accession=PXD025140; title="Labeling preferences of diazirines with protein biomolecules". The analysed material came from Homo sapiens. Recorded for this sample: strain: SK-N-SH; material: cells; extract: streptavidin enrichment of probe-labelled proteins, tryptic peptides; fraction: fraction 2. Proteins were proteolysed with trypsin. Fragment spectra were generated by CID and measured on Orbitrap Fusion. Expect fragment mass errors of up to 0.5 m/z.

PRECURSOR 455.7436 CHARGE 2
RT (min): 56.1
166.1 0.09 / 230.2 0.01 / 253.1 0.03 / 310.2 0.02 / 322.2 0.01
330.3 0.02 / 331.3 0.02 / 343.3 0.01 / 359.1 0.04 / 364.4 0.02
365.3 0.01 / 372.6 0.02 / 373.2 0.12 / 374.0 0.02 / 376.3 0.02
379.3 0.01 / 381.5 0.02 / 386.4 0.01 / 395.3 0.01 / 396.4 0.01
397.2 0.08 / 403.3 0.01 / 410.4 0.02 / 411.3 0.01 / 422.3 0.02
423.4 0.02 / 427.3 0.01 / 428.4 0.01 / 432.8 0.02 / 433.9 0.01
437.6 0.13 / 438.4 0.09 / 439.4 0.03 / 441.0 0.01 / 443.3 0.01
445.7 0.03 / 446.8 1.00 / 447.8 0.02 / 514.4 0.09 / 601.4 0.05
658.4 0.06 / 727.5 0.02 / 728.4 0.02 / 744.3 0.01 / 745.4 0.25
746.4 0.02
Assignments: y1 166.1; y2 253.1; y3 310.2; y4 397.2; precursor-H2O^2 446.8; b4 514.4; b5 601.4; b6 658.4; b7-H2O 727.5; b7 745.4; b7 iso1 746.4
Peptide matches:
#1 [TMT6plex]-GVGASGSF: 99%
Chemical formula: C37[13C]4H64N9[15N]O13
Precursor mass error: -3.6 ppm
Explained intensity: 66%
Bonds covered: 4 of 7
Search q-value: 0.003
From protein: Histone H1.0 (H1-0, P07305)
Protein's organism: Homo sapiens
Precursor neutral mass: 909.473 Da
Stretches of unproven order: G1-A4